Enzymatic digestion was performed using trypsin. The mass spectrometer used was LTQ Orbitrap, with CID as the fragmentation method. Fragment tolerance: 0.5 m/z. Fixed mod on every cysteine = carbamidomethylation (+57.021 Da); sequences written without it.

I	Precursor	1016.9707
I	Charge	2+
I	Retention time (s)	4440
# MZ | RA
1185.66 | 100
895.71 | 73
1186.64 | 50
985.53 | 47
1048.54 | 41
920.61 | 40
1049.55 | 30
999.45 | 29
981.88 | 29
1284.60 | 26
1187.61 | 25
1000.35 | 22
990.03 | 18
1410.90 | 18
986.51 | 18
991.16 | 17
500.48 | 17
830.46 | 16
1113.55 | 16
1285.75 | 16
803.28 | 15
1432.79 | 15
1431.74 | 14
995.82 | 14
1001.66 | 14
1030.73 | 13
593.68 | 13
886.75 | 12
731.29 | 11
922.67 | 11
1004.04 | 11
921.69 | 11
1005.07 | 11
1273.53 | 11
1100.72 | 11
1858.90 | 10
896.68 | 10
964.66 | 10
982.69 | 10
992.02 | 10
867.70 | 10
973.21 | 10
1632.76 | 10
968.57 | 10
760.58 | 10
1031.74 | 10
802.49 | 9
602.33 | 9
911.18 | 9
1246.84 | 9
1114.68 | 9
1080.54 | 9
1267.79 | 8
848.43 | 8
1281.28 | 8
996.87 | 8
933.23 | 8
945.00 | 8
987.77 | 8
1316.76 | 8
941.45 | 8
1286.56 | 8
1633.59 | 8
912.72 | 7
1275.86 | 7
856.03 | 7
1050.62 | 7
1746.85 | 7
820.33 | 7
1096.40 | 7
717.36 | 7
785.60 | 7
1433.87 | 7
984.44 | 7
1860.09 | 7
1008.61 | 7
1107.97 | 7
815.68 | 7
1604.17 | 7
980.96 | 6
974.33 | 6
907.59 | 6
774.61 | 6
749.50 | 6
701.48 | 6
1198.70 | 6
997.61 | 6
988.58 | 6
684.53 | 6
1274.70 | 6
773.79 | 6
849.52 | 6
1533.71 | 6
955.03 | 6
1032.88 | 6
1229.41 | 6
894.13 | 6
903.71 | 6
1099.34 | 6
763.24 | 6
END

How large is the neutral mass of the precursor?
2031.927 Da, where the mass equals 2 times (m/z − 1.00728).

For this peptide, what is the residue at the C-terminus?
R (arginine).

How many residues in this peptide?
Number of residues: 17.

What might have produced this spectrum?
GWGEGDFVHQCMEVLLR
Estimated confidence: 0.99
Competing matches: none

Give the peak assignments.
{"y4": 500.48, "y6 +ME": 760.58, "y7 +C": 920.61, "y8 +Q": 1048.54, "y9 +H": 1185.66, "y9(2+)": 593.68, "y10 +V": 1284.60, "y11 +F": 1431.74, "y13(2+) +GD": 802.49, "y15(2+) +GE": 895.71, "b6": 602.33, "b7 +F": 749.50, "b8 +V": 848.43, "b9 +H": 985.53, "b10 +Q": 1113.55, "b11 +C": 1273.53, "b13 +ME": 1533.71, "b14 +V": 1632.76, "b16 +LL": 1858.90, "y10-NH3": 1267.79, "b7-H2O": 731.29, "b8-H2O": 830.46, "b10-NH3": 1096.40, "a8": 820.33, "y7 13C": 921.69, "b9 13C": 986.51, "y8 13C": 1049.55, "b10 13C": 1114.68, "y9 13C": 1186.64, "b11 13C": 1274.70, "y10 13C": 1285.75, "y11 13C": 1432.79, "b14 13C": 1633.59, "b16 13C": 1860.09}